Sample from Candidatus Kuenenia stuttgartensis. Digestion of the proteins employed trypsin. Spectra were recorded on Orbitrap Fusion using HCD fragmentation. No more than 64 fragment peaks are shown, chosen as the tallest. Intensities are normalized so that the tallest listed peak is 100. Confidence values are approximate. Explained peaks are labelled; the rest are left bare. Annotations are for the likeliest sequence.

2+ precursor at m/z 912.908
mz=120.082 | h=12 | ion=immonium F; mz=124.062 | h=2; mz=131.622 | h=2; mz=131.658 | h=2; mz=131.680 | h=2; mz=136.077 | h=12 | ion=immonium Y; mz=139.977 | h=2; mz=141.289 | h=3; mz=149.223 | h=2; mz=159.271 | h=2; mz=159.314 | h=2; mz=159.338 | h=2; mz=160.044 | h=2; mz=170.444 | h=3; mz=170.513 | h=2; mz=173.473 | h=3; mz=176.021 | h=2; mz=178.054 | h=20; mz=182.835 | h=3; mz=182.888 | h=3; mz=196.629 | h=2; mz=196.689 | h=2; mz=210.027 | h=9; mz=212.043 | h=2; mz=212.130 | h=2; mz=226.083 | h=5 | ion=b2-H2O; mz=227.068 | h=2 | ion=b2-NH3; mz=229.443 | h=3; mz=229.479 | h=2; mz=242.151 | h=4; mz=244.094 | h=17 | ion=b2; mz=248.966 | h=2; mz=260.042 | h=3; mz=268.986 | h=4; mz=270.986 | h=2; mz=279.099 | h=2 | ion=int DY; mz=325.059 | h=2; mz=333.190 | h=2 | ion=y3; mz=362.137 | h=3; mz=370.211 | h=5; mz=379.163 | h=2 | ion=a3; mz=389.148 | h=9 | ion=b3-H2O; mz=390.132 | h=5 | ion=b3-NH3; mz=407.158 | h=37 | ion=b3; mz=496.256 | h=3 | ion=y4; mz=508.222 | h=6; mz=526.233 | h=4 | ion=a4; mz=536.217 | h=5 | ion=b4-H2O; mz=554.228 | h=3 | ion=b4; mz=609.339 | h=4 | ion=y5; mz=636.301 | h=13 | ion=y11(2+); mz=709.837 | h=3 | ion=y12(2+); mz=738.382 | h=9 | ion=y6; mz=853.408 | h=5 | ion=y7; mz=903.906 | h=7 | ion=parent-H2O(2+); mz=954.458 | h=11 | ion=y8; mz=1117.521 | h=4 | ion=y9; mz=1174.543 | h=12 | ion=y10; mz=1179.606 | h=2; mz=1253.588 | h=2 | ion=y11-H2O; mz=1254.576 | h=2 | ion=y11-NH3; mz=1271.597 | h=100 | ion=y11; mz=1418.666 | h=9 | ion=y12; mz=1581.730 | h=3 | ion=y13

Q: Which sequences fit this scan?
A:
1. QDYFPGYTDELYSAR [99%]

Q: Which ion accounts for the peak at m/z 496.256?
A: m/z 496.256 is y4: the last 4 residues (YSAR), charge 1+.

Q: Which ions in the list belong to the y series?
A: y3, y4, y5, y6, y7, y8, y9, y10, y11, y12 and y13.